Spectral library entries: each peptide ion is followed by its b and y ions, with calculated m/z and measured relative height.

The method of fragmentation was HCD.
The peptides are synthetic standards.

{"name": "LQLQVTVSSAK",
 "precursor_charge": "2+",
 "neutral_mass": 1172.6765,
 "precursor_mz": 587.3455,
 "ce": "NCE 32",
 "mass": [932.54,242.15,819.46,691.40,592.33,392.21,147.11,491.28,355.23,305.18,218.15,1060.60,483.29,410.23,582.36],
 "relInt": [9999,9560,4121,3747,3164,1885,1305,1074,869,517,396,365,230,210,146],
 "assignment": ["y9","b2","y8","y7","y6","y4","y1","y5","b3","y3","y2","y10","b4","y8^2","b5"]}

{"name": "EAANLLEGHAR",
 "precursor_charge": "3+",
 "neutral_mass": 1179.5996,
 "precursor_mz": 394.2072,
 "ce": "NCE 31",
 "mass": [569.28,440.24,682.36,341.69,175.12,246.16,285.14,220.62,383.21,795.45,192.11,398.23,201.09,909.49,490.77,455.25,386.17,499.25],
 "relInt": [9999,5956,4585,1511,1493,1163,1008,820,770,741,627,545,419,89,87,76,68,55],
 "assignment": ["y5","y4","y6","y6^2","y1","y2","y5^2","y4^2","y3","y7","y3^2","y7^2","b2","y8","y9^2","y8^2","b4","b5"]}

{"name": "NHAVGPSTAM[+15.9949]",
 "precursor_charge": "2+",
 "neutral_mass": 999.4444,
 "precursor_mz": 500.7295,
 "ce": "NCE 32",
 "mass": [166.05,323.15,422.21,252.11,237.09,479.24,835.41,764.37,663.32,338.14,576.29,579.24,288.65,522.22],
 "relInt": [9999,4375,3327,3073,2946,2824,837,721,524,365,332,249,214,156],
 "assignment": ["y1","b3","b4","b2","y2","b5","b9","b8","b7","y3","b6","y6","b6^2","y5"]}

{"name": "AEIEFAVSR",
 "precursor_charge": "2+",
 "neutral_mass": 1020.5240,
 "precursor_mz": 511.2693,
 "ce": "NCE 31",
 "mass": [708.37,579.32,201.09,821.45,432.26,361.22,314.17,262.15,175.12,443.21,411.23,950.49,290.17,590.28,661.32,216.63],
 "relInt": [9999,9662,7323,6655,3540,1471,1217,1184,682,404,245,197,178,53,53,23],
 "assignment": ["y6","y5","b2","y7","y4","y3","b3","y2","y1","b4","y7^2","y8","y5^2","b5","b6","y4^2"]}

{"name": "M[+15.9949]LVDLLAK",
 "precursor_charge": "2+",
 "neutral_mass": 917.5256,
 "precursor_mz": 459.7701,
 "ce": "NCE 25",
 "mass": [658.41,559.34,261.13,771.50,218.15,360.20,444.32,147.11,331.23,329.71,475.22,588.31,701.39],
 "relInt": [9999,4428,2430,1935,1664,1606,1152,1122,1034,377,343,293,196],
 "assignment": ["y6","y5","b2","y7","y2","b3","y4","y1","y3","y6^2","b4","b5","b6"]}

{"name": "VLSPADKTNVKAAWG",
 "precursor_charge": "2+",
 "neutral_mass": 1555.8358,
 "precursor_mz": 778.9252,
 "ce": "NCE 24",
 "mass": [672.85,629.33,648.37,213.16,583.31,612.85,741.41,262.12,300.19,1257.66,1025.56,729.39,532.29,1153.66],
 "relInt": [9999,9940,7797,4704,4096,3491,3418,2463,2101,1949,1575,1551,1424,939],
 "assignment": ["y13^2","y12^2","b13^2","b2","b6","b12^2","b14^2","y2","b3","y12","b10","y14^2","y5","b11"]}

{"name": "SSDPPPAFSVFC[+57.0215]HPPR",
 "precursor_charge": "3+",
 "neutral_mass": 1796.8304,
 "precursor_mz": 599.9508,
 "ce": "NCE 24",
 "mass": [754.88,706.35,812.39,657.82,290.10,175.07,813.38,387.15,369.22,175.12,500.25],
 "relInt": [9999,5249,2173,1622,995,973,670,298,169,142,104],
 "assignment": ["y13^2","y12^2","y14^2","y11^2","b3","b2","y6","b4","y3","y1","y8^2"]}